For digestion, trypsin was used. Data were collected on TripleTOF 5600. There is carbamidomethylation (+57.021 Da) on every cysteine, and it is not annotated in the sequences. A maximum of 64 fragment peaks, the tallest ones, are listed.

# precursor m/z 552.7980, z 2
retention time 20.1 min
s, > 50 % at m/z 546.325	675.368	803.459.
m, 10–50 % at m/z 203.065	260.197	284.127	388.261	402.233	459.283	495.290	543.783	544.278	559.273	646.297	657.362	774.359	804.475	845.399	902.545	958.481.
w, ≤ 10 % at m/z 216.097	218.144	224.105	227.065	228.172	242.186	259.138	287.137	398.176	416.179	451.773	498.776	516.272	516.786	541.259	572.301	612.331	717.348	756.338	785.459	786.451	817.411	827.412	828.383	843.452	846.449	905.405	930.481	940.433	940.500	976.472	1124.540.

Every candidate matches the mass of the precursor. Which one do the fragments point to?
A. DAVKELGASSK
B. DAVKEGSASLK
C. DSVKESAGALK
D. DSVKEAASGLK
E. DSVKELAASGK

C (DSVKESAGALK). Compare the matched b and y ions: 2 for A, 4 for B, 16 for C, 12 for D and 10 for E.

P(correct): 99%
Marked peaks: {"803.46": "y8", "675.37": "y7", "546.33": "y6", "657.36": "y7-H2O", "544.28": "prec-NH3(2+)", "845.40": "b9", "495.29": "y10(2+)", "260.20": "y2", "284.13": "b3-H2O", "402.23": "y8(2+)", "958.48": "b10", "388.26": "y4", "543.78": "prec-H2O(2+)", "902.55": "y9", "203.07": "b2", "774.36": "b8", "646.30": "b6", "559.27": "b5", "287.14": "internal SAGA", "785.46": "y8-H2O", "541.26": "b5-H2O", "451.77": "y9(2+)", "817.41": "a9", "756.34": "b8-H2O", "717.35": "b7", "828.38": "b9-NH3", "242.19": "y2-H2O", "216.10": "internal SAG", "228.17": "internal VK", "786.45": "y8-NH3"}